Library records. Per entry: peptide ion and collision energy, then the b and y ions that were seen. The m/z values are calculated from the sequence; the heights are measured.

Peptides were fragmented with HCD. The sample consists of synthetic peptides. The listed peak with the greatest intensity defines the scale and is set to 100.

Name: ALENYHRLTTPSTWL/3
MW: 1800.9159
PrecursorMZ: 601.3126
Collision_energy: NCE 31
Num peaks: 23
132.102 100 y1
185.128 18 b2
314.171 6 b3
318.181 35 y2
419.229 2 y3
428.214 5 b4
442.722 6 b7++
499.264 7 b8++
549.788 11 b9++
600.312 45 b10++
648.838 5 b11++
692.354 36 b12++
704.361 1 y6
728.336 8 b6
742.878 44 b13++
744.883 2 y12++
805.409 13 y7
835.918 7 b14++
884.437 6 b7
997.521 6 b8
1098.569 10 b9
1199.617 17 b10
1484.749 6 b13

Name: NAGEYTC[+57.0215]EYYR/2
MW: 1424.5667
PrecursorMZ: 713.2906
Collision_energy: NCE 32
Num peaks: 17
175.119 18 y1
186.087 80 b2
243.109 21 b3
338.182 15 y2
372.151 18 b4
395.663 2 y5++
446.187 3 y6++
501.246 20 y3
527.719 6 y7++
535.215 2 b5
630.288 18 y4
790.319 50 y5
891.367 83 y6
1054.430 94 y7
1183.472 27 y8
1240.494 100 y9
1311.531 4 y10

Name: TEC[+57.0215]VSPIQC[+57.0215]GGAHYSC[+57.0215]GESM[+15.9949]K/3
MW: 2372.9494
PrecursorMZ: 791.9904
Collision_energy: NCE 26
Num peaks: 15
231.098 18 b2
381.180 2 y3
391.128 18 b3
490.197 4 b4
577.229 3 b5
730.274 3 y13++
794.303 8 y14++
814.307 3 y7
850.845 7 y15++
899.371 63 y16++
942.887 100 y17++
977.370 3 y8
992.422 24 y18++
1072.437 33 y19++
1075.455 2 b9

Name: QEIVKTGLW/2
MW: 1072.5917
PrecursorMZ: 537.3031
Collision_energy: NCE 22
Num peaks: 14
205.097 100 y1
258.108 33 b2
318.181 8 y2
371.193 14 b3
375.203 2 y3
408.753 20 y7++
435.258 2 b8++
470.261 3 b4
476.250 15 y4
604.345 94 y5
703.414 75 y6
816.498 60 y7
869.509 11 b8
945.540 4 y8

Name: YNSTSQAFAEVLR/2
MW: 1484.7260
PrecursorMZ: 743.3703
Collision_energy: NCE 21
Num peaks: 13
175.119 28 y1
278.114 65 b2
288.203 20 y2
516.314 31 y4
587.351 43 y5
604.817 48 y11++
661.839 41 y12++
752.321 15 b7
805.457 95 y7
933.515 67 y8
1020.547 75 y9
1121.595 45 y10
1208.627 100 y11

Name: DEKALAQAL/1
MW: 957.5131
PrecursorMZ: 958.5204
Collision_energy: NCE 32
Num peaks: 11
132.102 3 y1
245.077 9 b2
331.198 4 y3
373.172 18 b3
444.209 100 b4
557.293 60 b5
628.330 45 b6
714.451 9 y7
756.389 24 b7
827.426 24 b8
843.493 6 y8

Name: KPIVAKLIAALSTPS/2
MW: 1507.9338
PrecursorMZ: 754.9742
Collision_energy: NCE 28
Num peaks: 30
106.050 1 y1
203.103 100 y2
226.155 3 b2
304.150 14 y3
339.239 3 b3
391.182 2 y4
432.307 1 b8++
438.307 5 b4
467.826 1 b9++
503.345 4 b10++
504.266 2 y5
509.345 6 b5
559.887 10 b11++
575.304 2 y6
603.403 7 b12++
637.440 3 b6
646.341 1 y7
653.926 26 b13++
702.453 2 b14++
750.524 4 b7
863.608 6 b8
934.645 5 b9
1000.604 1 y10
1005.682 8 b10
1071.641 1 y11
1118.766 16 b11
1205.798 8 b12
1283.793 1 y13
1306.846 22 b13
1380.846 1 y14